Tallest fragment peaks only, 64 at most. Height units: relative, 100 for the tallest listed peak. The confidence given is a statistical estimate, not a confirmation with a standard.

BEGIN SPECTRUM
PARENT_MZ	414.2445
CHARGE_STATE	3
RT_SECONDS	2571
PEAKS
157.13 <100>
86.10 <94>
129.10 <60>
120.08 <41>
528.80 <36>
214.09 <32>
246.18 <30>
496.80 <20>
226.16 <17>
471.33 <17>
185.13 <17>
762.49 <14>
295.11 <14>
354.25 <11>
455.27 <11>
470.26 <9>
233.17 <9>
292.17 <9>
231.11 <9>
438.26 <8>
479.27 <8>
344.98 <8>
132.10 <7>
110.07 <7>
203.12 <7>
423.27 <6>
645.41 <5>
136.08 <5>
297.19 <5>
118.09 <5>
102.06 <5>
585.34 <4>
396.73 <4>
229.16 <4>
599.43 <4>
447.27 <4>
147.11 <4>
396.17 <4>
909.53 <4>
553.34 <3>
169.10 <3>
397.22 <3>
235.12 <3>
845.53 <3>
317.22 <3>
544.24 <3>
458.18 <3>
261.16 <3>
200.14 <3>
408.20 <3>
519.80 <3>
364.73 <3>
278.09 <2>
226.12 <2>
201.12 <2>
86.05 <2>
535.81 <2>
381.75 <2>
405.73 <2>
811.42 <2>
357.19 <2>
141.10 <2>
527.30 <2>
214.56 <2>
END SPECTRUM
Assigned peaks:
mz,ion
118.09,y1
246.18,y2
471.33,y4
599.43,y5
762.49,y6
381.75,y6(2+)
909.53,y7
455.27,y7(2+)
528.80,y8(2+)
585.34,y9(2+)
185.13,b2
229.16,y2-NH3
845.53,y7-CH4SO
423.27,y7-CH4SO(2+)
496.80,y8-CH4SO(2+)
553.34,y9-CH4SO(2+)
157.13,a2
226.16,int. KP
233.17,int. LF-CO
261.16,int. LF
292.17,int. YK
295.11,int. FM(+15.99)
354.25,int. KPK
408.20,int. LFM(+15.99)
458.18,int. FM(+15.99)Y
86.10,immonium L/I
120.08,immonium F
136.08,immonium Y
Likeliest peptide: ALFM(+15.99)YKPKKV
Posterior probability: 99%
PTMs: oxidation on M4; Theoretical neutral mass: 1239.7050 Da; Precursor mass error: +5.4 ppm; Intensity explained: 68%; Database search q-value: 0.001; Protein: Solute carrier family 35 member B1 (SLC35B1, P78383); Protein's organism: Homo sapiens; Precursor neutral mass: 1239.712 Da; Residues whose order the peaks leave open: P7-K8

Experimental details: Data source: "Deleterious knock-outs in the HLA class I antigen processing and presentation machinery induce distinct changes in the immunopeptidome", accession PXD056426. Organism: Homo sapiens. Conditions of this sample: strain: HAP1; material: cultured cells; extract: HLA class I immunopeptides (W6/32 immunoprecipitation). Digestion: none; peptides measured without protease treatment. Mass spectrometer: Q Exactive HF. Fragmentation method: HCD.